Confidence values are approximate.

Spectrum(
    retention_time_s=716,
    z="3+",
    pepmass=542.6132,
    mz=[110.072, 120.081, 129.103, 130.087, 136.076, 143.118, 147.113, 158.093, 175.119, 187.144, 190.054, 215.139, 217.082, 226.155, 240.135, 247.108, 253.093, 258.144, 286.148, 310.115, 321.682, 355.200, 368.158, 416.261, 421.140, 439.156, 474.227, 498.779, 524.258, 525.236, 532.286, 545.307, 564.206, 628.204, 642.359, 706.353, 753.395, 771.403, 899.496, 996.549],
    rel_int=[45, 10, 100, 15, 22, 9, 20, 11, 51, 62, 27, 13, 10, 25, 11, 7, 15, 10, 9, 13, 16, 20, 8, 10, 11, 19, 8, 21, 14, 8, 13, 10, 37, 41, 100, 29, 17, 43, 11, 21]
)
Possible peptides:
#1 TLSEEEKLKYEEK (60%)
#2 other (40%)
Precursor neutral mass: 1624.818 Da
Peaks accounted for:
ion	m/z
y1-H2O	129.103
a2	187.144
y11++	706.353
imm(Y)	136.076
y1	147.113
y1-NH3	130.087
b2	215.139
y2-H2O	258.144

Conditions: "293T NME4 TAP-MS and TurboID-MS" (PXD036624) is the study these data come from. Taxonomy: Homo sapiens. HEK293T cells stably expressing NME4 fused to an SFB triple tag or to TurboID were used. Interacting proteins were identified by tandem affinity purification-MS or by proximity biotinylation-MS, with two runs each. Experimental condition: strain: HEK293T; material: cells; treatment: bait: NME4. The digesting enzyme was trypsin. The fragmentation method was HCD, and the measurements were made on Q Exactive HF.